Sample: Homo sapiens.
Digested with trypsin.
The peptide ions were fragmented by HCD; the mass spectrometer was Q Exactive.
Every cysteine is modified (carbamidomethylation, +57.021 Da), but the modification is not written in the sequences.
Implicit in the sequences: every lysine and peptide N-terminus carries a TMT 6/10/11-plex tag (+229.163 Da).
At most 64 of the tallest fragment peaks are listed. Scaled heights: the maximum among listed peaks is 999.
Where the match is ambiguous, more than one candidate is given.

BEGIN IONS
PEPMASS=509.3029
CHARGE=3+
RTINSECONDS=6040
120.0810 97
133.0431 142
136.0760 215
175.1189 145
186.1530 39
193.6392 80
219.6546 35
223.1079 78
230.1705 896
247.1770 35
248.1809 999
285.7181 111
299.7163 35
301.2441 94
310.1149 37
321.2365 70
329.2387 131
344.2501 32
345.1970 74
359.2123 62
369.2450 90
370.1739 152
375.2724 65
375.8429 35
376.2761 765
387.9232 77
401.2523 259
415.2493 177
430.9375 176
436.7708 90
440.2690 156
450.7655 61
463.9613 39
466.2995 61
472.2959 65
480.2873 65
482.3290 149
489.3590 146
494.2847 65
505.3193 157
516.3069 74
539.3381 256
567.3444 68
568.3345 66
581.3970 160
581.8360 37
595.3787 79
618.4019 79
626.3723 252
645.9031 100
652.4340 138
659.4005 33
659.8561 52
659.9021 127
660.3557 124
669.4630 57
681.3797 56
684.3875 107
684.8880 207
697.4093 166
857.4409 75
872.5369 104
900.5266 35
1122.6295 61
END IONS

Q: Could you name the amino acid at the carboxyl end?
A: Lysine [K].

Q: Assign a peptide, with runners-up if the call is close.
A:
1) RIVACASYK: 99%

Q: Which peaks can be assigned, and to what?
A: 376.2761 -> y1, 539.3381 -> y2, 626.3723 -> y3, 697.4093 -> y4, 857.4409 -> y5, 193.6392 -> b1^2+, 299.7163 -> b3^2+, 669.4630 -> b4, 415.2493 -> b5^2+, 900.5266 -> b6, 450.7655 -> b6^2+, 494.2847 -> b7^2+, 1122.6295 -> y8-18, 482.3290 -> b2-17, 581.3970 -> b3-17, 652.4340 -> b4-17, 872.5369 -> a6, 133.0431 -> immonium C(cam), 136.0760 -> immonium Y, 230.1705 -> tag ion